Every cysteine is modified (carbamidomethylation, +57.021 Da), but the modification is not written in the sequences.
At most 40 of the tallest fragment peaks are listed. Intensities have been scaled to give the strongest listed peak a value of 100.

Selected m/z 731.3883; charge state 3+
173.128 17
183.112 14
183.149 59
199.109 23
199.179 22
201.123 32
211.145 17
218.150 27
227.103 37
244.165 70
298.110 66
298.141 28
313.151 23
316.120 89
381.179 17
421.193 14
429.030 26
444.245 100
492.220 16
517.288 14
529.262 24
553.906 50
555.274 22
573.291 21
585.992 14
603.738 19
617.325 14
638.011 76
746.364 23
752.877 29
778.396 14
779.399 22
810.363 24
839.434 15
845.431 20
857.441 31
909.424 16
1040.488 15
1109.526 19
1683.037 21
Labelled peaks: 381.179 [y3], 492.220 [y4-NH3], 529.262 [b6], 555.274 [y10++], 617.325 [y6-CH4SO], 746.364 [y7-CH4SO], 810.363 [y7], 839.434 [b9-H2O], 845.431 [y8-CH4SO], 857.441 [b9], 909.424 [y8]
Putative IDs:
1. VGSDAVLSQIISLVETAQM(+15.99)SK [fairly high, 90%]
Formula: C93H162N24O34S
Calculated mass: 2191.1406 Da
Precursor error: +1.1 ppm
Matched intensity: 18%
Bond coverage: 6 of 20
Neutral mass: 2191.143 Da
Stretches of unproven order: V1-V6, L7-Q9, S12-L13, E15-Q18, M19-K21

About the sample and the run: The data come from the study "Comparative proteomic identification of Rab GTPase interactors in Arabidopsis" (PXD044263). Species of origin: Arabidopsis thaliana. Sample details: strain: Col-0; material: roots; treatment: naphthyl acetic acid; dose: 5 µM; time: 3 days after treatment (17 days growth); medium: 0.3x Murashige and Skoog, 1% sucrose, liquid; extract: anti-GFP co-immunoprecipitation of crosslinked microsomes. Proteins were proteolysed with trypsin. Note that the instrument was Q Exactive.